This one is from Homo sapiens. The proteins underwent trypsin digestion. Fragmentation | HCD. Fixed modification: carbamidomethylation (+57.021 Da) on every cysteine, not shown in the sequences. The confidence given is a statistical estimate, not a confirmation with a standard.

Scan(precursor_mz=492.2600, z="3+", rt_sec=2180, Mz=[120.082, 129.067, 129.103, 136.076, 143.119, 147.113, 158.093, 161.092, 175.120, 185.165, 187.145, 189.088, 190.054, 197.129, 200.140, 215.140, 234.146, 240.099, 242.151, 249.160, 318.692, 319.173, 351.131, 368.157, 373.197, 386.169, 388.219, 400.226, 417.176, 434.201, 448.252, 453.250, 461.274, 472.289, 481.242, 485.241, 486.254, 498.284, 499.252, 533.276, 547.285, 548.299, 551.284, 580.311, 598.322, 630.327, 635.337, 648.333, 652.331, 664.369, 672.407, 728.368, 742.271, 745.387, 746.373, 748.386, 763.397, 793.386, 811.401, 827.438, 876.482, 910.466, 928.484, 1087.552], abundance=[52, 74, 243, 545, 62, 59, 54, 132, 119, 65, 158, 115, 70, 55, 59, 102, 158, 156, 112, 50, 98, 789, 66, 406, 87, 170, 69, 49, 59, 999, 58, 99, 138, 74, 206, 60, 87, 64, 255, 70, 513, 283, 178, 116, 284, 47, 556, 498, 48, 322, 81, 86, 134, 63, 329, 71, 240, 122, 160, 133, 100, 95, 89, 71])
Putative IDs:
1. EQQIVIQSSGGLSK picked at isotope +1, probability 0.90
Mods: none; Molecular formula: C62H108N18O23; Matched intensity: 35%; Cleavages seen: 8 of 13; Protein: Stress-70 protein, mitochondrial (HSPA9, P38646); Position in protein: 542-555; Species: Homo sapiens
Labelled peaks:
y1-H2O: 129.103
y1: 147.113
y2: 234.146
b2-H2O: 240.099
b3-H2O: 368.157
y8-H2O++: 373.197
b3: 386.169
y5: 461.274
b4-H2O: 481.242
b4: 499.252
b5-H2O: 580.311
b5: 598.322
y7: 635.337
y13-NH3++: 664.369
y8-H2O: 745.387
y8-NH3: 746.373
y8: 763.397
y9: 876.482